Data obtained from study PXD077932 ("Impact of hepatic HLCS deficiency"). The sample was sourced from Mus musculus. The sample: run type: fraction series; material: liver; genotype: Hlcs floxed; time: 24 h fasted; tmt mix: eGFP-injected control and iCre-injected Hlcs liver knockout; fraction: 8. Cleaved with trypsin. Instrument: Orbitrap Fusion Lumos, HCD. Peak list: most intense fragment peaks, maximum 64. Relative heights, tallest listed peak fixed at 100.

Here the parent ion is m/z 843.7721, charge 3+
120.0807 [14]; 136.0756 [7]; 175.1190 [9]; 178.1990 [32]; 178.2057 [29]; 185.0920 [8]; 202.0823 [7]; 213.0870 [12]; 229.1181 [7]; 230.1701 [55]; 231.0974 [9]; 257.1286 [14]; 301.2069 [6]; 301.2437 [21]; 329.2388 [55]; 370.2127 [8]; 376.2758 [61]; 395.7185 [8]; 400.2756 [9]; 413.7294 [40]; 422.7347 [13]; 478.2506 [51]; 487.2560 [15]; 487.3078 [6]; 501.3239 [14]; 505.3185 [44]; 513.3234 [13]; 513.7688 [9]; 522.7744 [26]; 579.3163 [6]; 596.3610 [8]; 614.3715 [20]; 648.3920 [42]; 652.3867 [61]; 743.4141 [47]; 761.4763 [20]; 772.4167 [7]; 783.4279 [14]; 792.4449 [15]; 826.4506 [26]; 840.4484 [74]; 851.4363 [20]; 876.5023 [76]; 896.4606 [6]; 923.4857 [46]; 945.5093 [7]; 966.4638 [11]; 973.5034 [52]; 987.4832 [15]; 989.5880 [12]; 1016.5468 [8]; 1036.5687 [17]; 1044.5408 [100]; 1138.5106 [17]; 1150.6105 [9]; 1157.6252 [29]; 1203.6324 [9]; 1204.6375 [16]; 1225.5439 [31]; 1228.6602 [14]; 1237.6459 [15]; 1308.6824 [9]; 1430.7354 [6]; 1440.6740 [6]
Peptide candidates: {"[TMT6plex]-VPSTETEALASNLM[Oxidation]GMFEK[TMT6plex]": "99%"}
Modifications: a TMT 6/10/11-plex tag on the N-terminus, oxidation on M14 and a TMT 6/10/11-plex tag on K19
Molecular formula: C104[13C]8H183N23[15N]2O36S2
Calculated monoisotopic mass: 2528.2908 Da
Error: +1.4 ppm
Matched intensity: 59%
Protein match: Rab GDP dissociation inhibitor alpha (Gdi1, P50396)
Position in protein: 119-137
Protein's organism: Mus musculus
Peaks accounted for: 120.0807: imm. F, 185.0920: internal-PS, 202.0823: internal-SN, 213.0870: internal-TE-H2O, 230.1701: cleaved tag, 231.0974: internal-TE, 301.2437: a1, 329.2388: b1, 376.2758: y1, 487.3078: y2-H2O, 505.3185: y2, 513.3234: b3, 596.3610: b4-H2O, 614.3715: b4, 652.3867: y3, 743.4141: b5, 783.4279: y4, 826.4506: b6-H2O, 840.4484: y5, 923.4857: y6-CH4SO, 945.5093: a7, 973.5034: b7, 987.4832: y6, 1016.5468: a8, 1036.5687: y7-CH4SO, 1044.5408: b8, 1150.6105: y8-CH4SO, 1157.6252: b9, 1228.6602: b10, 1237.6459: y9-CH4SO, 1308.6824: y10-CH4SO
Apparently also in the isolation window: [TMT6plex]-AVTFIDLTTLSGDDTFSNVQR, charge 3, m/z 843.77; its peaks: 175.1190: y1, 400.2756: b2, 501.3239: b3, 648.3920: b4, 761.4763: b5, 851.4363: y7, 876.5023: b6, 966.4638: y8, 989.5880: b7, 1138.5106: y10, 1225.5439: y11